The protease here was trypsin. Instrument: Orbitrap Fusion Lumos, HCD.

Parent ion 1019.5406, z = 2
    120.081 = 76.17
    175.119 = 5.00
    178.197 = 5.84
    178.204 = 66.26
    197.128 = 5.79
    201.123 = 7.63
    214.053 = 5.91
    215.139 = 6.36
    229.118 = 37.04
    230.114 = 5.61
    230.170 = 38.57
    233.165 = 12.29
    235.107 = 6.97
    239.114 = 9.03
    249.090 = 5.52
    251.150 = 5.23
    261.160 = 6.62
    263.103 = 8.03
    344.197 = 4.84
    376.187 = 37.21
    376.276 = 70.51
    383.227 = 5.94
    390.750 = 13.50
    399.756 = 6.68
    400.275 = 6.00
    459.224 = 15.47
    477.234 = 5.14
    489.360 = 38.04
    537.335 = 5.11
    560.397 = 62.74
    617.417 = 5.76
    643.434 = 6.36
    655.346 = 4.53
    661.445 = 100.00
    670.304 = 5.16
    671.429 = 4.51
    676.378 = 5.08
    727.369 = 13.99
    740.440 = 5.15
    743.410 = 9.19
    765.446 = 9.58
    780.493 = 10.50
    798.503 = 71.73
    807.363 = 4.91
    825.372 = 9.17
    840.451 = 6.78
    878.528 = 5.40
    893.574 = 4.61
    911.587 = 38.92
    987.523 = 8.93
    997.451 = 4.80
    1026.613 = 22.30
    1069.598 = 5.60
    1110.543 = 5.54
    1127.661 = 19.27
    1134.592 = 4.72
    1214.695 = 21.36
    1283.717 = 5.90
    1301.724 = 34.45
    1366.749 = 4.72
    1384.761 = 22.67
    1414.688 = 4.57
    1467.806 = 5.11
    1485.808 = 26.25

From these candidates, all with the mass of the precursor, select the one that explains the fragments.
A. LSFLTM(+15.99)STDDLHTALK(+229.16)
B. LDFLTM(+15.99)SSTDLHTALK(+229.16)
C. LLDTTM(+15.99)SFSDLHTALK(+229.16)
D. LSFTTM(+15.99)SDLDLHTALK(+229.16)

B, that is, LDFLTM(+15.99)SSTDLHTALK(+229.16). Ion types: b and y; matched: 8 for A, 12 for B, 7 for C and 8 for D.

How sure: 95%
Ion assignments: 120.081 imm. F, 197.128 int LT-H2O, 201.123 a2, 215.139 int LT, 229.118 b2, 230.170 cleaved tag, 233.165 int FL-CO, 235.107 int DF-CO, 239.114 int HT, 249.090 int TM(+15.99), 251.150 int LH, 261.160 int FL, 263.103 int DF, 376.187 b3, 376.276 y1, 477.234 int DFLT, 489.360 y2, 560.397 y3, 643.434 y4-H2O, 661.445 y4, 780.493 y5-H2O, 798.503 y5, 893.574 y6-H2O, 911.587 y6, 1026.613 y7, 1127.661 y8, 1214.695 y9, 1283.717 y10-H2O, 1301.724 y10, 1384.761 y11-CH4SO, 1414.688 b13-CH4SO, 1485.808 y12-CH4SO